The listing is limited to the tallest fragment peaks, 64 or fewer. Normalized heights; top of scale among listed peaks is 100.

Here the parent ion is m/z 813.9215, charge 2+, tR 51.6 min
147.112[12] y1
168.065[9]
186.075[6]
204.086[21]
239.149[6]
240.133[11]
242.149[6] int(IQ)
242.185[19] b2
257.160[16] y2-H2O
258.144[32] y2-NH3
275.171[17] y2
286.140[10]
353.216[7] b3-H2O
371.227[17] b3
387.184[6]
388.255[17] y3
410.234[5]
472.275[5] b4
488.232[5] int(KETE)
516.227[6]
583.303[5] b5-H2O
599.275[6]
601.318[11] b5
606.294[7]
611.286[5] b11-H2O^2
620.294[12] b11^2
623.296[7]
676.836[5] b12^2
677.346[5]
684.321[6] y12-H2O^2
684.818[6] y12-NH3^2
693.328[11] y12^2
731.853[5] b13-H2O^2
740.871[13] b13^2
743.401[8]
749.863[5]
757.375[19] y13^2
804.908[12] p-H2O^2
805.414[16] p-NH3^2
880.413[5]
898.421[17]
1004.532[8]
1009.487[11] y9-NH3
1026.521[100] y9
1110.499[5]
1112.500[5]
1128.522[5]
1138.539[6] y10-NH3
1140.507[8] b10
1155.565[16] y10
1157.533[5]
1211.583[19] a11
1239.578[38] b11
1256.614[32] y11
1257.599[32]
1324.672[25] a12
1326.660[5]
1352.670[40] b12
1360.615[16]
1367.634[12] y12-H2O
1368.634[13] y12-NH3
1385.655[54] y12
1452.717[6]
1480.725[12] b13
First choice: LKETEPGEAYVIQK + a sodium ion in place of a proton (+21.982 Da) (site open)
Assignment confidence: probable
Observed mass: 1625.828 Da

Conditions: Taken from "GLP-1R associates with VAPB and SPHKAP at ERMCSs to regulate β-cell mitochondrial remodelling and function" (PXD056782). The sample analysed here came from Rattus norvegicus. The study asks how the activated GLP-1 receptor in pancreatic beta cells links to mitochondrial remodelling. Anti-FLAG co-immunoprecipitates from rat INS-1 832/3 cells stably expressing SNAP/FLAG-tagged human GLP-1R were analysed by label-free LC-MS/MS to define receptor interactors under vehicle versus brief agonist stimulation. The sample: material: beta cell line (insulinoma cells); extract: anti-FLAG co-immunoprecipitate, on-bead tryptic digest. Enzymatic digestion was performed using trypsin. Fragmentation by HCD; spectra measured on Q Exactive.